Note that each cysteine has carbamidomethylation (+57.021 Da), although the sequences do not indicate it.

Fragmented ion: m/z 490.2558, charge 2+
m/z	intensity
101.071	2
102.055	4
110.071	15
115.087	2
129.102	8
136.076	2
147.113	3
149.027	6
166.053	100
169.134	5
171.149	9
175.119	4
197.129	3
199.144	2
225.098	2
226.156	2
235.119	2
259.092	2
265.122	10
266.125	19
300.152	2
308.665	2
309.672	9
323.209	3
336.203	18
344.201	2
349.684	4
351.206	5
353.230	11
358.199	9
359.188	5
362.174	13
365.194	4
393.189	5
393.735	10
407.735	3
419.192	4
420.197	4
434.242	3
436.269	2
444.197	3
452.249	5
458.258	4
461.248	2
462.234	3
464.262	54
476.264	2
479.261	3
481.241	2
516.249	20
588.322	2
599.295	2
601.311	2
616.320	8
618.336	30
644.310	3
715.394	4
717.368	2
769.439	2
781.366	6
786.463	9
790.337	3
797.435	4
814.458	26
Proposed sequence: VVHQPGPVM[+15.9949]
Reliability: 99%
Modified residues: oxidation on M9
Elemental formula: C43H70N12O12S
Calculated monoisotopic mass: 978.4957 Da
Mass error: +1.4 ppm
Backbone bonds with an ion: 7 of 8
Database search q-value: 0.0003
Measured neutral mass: 978.497 Da
Termini: one end was not made by the enzyme
Peak labels:
166.053,y1
265.122,y2
362.174,y3
419.192,y4
516.249,y5
644.310,y6
781.366,y7
199.144,b2
336.203,b3
464.262,b4
618.336,b6
309.672,b6++
715.394,b7
358.199,b7++
814.458,b8
407.735,b8++
102.055,y1-CH4SO
452.249,y5-CH4SO
717.368,y7-CH4SO
601.311,b6-NH3
349.684,b7-NH3++
797.435,b8-NH3
171.149,a2
436.269,a4
786.463,a8
458.258,precursor-CH4SO++
169.134,PV-CO internal
197.129,PV internal
266.125,HQ internal
351.206,PGPV internal
365.194,VHQ internal
420.197,HQPG internal
101.071,imm Q
110.071,imm H

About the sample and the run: Recorded for this sample: run type: standard; material: synthetic tryptic peptide pool. Spectra were acquired by HCD fragmentation; the instrument was Orbitrap Fusion ETD. Material: synthetic peptides.